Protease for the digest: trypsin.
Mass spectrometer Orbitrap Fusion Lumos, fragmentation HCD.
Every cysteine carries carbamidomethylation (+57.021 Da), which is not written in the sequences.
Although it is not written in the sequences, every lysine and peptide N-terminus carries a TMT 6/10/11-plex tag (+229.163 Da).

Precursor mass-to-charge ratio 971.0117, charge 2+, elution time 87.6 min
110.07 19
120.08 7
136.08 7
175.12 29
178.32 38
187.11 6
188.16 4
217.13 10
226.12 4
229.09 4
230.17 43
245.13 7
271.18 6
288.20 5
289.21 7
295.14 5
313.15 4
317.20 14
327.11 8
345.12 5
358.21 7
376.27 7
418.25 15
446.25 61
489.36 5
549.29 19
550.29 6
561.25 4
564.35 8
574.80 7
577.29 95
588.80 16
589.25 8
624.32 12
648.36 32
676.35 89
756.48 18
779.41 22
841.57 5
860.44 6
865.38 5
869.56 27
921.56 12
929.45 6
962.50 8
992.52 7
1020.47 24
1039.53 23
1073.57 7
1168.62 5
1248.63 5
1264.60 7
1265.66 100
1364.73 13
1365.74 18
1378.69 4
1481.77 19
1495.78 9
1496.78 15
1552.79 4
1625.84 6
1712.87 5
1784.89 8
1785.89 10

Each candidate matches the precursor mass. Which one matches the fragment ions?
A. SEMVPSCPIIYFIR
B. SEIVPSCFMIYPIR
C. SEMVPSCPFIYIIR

C, which is SEMVPSCPFIYIIR. Ion matches (b and y): 13 for A, 5 for B and 15 for C.

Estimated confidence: 0.99
Explained peaks:
y10: 1265.66
b3: 577.29
b4: 676.35
b2: 446.25
intact tag: 230.17
a4: 648.36
y1: 175.12
b7: 1020.47
a3: 549.29
y11 M+1: 1365.74
y12 M+1: 1496.78
a2: 418.25
b1: 317.20
y11: 1364.73
y7: 921.56
internal PF-CO: 217.13
y12: 1495.78
internal PSCPF: 589.25
internal PSC-H2O: 327.11
precursor-NH3++: 962.50
y4: 564.35
a1: 289.21
Imm-Y: 136.08
Imm-F: 120.08
internal PF: 245.13
internal PFI: 358.21
b9: 1264.60
b6: 860.44
y2-NH3: 271.18
y9: 1168.62
y10-NH3: 1248.63
internal PSC: 345.12
y2: 288.20